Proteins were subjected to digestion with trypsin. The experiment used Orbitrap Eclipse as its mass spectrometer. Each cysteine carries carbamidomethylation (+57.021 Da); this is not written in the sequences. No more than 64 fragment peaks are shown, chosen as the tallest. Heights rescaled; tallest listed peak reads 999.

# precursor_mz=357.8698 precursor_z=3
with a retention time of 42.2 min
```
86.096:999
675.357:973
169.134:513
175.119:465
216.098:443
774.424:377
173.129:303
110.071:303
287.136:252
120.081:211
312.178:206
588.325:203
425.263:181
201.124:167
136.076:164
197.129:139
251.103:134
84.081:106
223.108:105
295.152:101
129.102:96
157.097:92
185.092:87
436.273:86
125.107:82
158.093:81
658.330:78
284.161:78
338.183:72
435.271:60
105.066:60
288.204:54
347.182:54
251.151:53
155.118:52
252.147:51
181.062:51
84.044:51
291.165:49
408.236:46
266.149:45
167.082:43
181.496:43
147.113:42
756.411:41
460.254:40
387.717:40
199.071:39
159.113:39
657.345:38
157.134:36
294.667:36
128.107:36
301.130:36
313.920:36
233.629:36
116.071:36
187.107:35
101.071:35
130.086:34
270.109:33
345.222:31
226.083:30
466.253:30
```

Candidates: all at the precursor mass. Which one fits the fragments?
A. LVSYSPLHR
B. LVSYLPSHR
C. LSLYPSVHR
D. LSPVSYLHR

D
The matched b and y ions number 3 for A, 2 for B, 3 for C and 10 for D.

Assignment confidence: very strong, 99%
Assignments:
  86.096 L/I immonium
  110.071 H immonium
  136.076 Y immonium
  157.097 internal-SP-CO
  158.093 y1-NH3
  159.113 internal-VS-CO
  167.082 internal-SP-H2O
  169.134 internal-PV-CO
  173.129 a2
  175.119 y1
  185.092 internal-SP
  187.107 internal-VS
  197.129 internal-PV
  201.124 b2
  223.108 internal-SY-CO
  251.103 internal-SY
  251.151 internal-LH
  266.149 internal-SPV-H2O
  284.161 internal-SPV
  291.165 y7³⁺
  294.667 y4²⁺
  295.152 y2-NH3
  312.178 y2
  338.183 y5²⁺
  387.717 y6²⁺
  408.236 y3-NH3
  425.263 y3
  588.325 y4
  657.345 y5-H2O
  658.330 y5-NH3
  675.357 y5
  756.411 y6-H2O
  774.424 y6